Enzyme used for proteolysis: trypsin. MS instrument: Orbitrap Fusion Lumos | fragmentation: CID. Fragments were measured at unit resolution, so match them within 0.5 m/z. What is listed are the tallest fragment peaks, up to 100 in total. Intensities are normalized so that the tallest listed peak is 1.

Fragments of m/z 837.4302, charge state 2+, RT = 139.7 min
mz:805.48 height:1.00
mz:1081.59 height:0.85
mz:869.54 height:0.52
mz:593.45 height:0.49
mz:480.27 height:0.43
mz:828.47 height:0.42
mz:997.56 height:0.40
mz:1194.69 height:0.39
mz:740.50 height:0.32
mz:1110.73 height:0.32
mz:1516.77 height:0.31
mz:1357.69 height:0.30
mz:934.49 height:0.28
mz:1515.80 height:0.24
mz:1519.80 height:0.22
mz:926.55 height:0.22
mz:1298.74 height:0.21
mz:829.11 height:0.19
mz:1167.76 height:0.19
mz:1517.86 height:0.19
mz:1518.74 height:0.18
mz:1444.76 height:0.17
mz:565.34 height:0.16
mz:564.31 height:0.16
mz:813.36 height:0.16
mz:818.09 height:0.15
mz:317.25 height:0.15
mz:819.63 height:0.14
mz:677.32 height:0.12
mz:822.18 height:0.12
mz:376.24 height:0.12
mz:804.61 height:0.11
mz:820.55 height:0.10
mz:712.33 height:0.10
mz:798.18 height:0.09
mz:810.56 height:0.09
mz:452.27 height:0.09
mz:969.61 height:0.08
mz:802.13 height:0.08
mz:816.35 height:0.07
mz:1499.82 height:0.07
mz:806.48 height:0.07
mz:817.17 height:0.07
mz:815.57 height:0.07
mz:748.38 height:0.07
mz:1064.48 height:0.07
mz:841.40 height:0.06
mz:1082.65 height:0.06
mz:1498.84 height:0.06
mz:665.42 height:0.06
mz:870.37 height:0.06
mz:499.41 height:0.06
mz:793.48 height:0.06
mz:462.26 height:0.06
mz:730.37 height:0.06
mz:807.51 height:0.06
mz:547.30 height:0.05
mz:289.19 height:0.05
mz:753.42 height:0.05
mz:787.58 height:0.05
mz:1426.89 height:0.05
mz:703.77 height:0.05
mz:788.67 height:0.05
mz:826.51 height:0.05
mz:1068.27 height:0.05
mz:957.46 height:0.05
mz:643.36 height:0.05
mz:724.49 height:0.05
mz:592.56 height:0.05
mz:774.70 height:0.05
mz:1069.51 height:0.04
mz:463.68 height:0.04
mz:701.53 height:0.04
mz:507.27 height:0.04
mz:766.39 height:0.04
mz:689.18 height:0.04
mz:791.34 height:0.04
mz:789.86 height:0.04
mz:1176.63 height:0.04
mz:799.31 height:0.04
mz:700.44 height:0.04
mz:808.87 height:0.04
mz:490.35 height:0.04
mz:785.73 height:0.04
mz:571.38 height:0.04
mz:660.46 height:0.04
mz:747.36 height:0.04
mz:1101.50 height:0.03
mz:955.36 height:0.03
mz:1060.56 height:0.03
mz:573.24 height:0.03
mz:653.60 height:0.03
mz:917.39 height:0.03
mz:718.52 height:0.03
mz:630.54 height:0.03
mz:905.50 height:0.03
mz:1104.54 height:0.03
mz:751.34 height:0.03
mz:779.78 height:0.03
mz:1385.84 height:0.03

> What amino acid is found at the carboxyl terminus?
Arginine, i.e. R.

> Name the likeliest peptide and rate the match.
[+229.1629]-SYIFEGALGMSNR
ID confidence: 99%

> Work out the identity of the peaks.
317.25: b1
376.24: y3
452.27: a2
462.26: b2-H2O
480.27: b2
490.35: y4-NH3
507.27: y4
547.30: y5-NH3
564.31: y5
565.34: a3
593.45: b3
660.46: y6-NH3
677.32: y6
730.37: y7-H2O
740.50: b4
748.38: y7
805.48: y8
806.48: y8 iso1
828.47: precursor-H2O^2+
869.54: b5
870.37: b5 iso1
917.39: y9-NH3
926.55: b6
934.49: y9
969.61: a7
997.56: b7
1064.48: y10-NH3
1081.59: y10
1110.73: b8
1167.76: b9
1176.63: y11-H2O
1194.69: y11
1298.74: b10
1357.69: y12
1385.84: b11
1499.82: b12